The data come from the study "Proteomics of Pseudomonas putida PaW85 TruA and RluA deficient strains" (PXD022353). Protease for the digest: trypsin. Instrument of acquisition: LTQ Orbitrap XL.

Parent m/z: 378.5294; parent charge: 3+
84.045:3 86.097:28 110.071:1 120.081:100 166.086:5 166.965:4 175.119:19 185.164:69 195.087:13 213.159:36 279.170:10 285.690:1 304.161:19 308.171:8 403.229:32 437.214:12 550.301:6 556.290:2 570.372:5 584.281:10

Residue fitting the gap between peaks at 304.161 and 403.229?
Measured gap 99.068 versus residue mass 99.068: a match to valine (V).

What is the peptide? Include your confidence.
GHLEFFVER (near certain, 99%)

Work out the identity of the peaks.
Imm-F (120.081), y_3 (403.229), Imm-L/I (86.097), y_2 (304.161), y_1 (175.119), b_2 (195.087), b_4 (437.214), b_5 (584.281), b_3 (308.171), y_4 (550.301), Imm-E-H2O (84.045), a_5 (556.290), Imm-H (110.071)

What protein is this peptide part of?
Flagellar synthesis regulator, putative ATPase (PP_4342, Q88EW0), residues 258 to 266.

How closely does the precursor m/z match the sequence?
-0.2 ppm, based on a calculated m/z of 378.5295.

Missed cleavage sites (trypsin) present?
There are none.

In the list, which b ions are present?
b2, b3, b4 and b5.